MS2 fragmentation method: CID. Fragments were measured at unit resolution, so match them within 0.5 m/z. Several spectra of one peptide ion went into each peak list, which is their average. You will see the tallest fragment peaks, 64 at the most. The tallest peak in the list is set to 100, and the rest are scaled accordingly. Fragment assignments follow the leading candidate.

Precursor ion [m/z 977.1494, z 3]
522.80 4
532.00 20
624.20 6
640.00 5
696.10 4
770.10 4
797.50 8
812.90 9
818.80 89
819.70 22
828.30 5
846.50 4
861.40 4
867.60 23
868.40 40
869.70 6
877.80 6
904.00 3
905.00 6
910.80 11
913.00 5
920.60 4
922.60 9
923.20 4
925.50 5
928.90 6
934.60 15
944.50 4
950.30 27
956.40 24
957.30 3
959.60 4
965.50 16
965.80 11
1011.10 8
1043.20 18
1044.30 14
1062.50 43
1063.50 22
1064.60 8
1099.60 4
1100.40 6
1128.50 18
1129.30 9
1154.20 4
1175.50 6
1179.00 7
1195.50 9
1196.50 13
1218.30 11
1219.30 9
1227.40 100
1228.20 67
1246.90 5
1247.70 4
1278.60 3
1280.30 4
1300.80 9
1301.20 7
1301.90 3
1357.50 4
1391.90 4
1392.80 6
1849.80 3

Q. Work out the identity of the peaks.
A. {"y7": 828.30, "y8": 965.50, "y9": 1062.50, "y9^2": 532.00, "y10": 1175.50, "y16^2": 913.00, "y19^2": 1099.60, "y20^2": 1128.50, "y22^2": 1227.40, "y22^3": 818.80, "y23^2": 1300.80, "y23^3": 867.60, "y24^3": 910.80, "b17^2": 934.60, "b21^2": 1196.50, "y16-18^2": 904.00, "y22-18^2": 1218.30, "b17-18^2": 925.50, "y9+i": 1063.50}

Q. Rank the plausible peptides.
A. EAEFPTGIM[Oxidation]LEQHAIAIPHC[Carbamidomethyl]EAIHAK
ID confidence: firm

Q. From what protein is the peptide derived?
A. PTS system galactitol-specific EIIA component (gatA, P69828), residues 44 to 69.